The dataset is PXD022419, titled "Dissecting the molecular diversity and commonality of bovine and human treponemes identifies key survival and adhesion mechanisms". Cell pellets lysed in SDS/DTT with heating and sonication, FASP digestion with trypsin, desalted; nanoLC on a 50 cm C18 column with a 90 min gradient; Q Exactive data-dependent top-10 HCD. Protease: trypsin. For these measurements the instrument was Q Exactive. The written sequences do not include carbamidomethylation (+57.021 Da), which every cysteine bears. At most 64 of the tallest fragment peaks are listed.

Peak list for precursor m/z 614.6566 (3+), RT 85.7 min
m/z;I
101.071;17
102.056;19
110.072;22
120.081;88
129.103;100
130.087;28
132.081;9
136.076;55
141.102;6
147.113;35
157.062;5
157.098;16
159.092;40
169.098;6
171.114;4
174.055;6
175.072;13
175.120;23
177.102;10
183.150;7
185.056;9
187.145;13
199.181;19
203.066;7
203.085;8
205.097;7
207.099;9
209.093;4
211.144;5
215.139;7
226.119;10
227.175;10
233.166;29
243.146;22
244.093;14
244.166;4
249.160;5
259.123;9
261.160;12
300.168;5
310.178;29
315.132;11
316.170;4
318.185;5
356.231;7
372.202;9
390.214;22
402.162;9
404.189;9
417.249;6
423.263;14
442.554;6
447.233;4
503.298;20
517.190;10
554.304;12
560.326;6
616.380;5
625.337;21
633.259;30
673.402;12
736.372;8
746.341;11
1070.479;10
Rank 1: NKFIIGVDSDQAMLYK [firm, 99%]
PTMs: none
Elemental formula: C83H132N20O25S
Precursor mass error: +4.7 ppm
Explained intensity: 54%
Bonds covered: 11 of 15
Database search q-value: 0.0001
Source protein: ABC transporter substrate-binding protein PnrA-like domain-containing protein (HMPREF9195_01189, A0AA87NRV4)
Protein positions: 241-256
Precursor neutral mass: 1840.948 Da
Residues whose order the peaks leave open: N1-K2, D8-Q11
Peak assignments: 147.113 (y1), 310.178 (y2), 423.263 (y3), 554.304 (y4), 625.337 (y5), 1070.479 (y9), 243.146 (b2), 390.214 (b3), 503.298 (b4), 616.380 (b5), 673.402 (b6), 129.103 (y1-H2O), 130.087 (y1-NH3), 736.372 (y6-NH3), 226.119 (b2-NH3), 372.202 (b3-H2O), 315.132 (int. DQA), 316.170 (int. AML), 402.162 (int. SDQA), 101.071 (Q immonium), 120.081 (F immonium), 136.076 (Y immonium)